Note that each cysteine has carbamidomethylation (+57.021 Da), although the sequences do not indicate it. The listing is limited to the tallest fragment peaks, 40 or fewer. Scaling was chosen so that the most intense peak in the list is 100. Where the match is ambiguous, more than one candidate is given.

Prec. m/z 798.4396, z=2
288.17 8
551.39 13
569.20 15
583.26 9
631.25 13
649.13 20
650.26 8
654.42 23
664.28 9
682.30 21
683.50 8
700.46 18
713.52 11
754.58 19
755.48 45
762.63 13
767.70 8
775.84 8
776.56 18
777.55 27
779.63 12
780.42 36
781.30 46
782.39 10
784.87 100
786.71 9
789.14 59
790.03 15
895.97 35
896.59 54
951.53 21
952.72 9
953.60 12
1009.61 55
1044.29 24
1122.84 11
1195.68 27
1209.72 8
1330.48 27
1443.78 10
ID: TEGLSVLNQAM(+15.99)AVIK(+6.02)
Confidence in the match: 99%
Elemental formula: C62[13C]6H120N18O23S
Precursor error: -3.1 ppm
Cleavages seen: 7 of 14
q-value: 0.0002
Source protein: Eukaryotic translation initiation factor 2 subunit 1 (Eif2s1, Q6ZWX6)
Location: 245-259
What each peak is: 288.17 -> b3; 569.20 -> b6-H2O; 583.26 -> y5; 654.42 -> y6; 682.30 -> b7-H2O; 683.50 -> b7-H2O isotope; 700.46 -> b7; 789.14 -> precursor-H2O++; 896.59 -> y8; 1009.61 -> y9; 1195.68 -> y11; 1443.78 -> b14

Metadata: The specimen is from Mus musculus. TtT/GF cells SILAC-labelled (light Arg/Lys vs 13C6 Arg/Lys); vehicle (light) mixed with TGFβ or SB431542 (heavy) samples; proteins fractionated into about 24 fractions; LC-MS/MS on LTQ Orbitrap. Sample details: strain: TtT/GF; material: cultured cells; silac mix: vehicle (light) and TGFβ (heavy); fraction: fraction 10. Protease used: trypsin. Mass spectrometer used: LTQ Orbitrap. Fragments were measured at unit resolution, so match them within 0.5 m/z.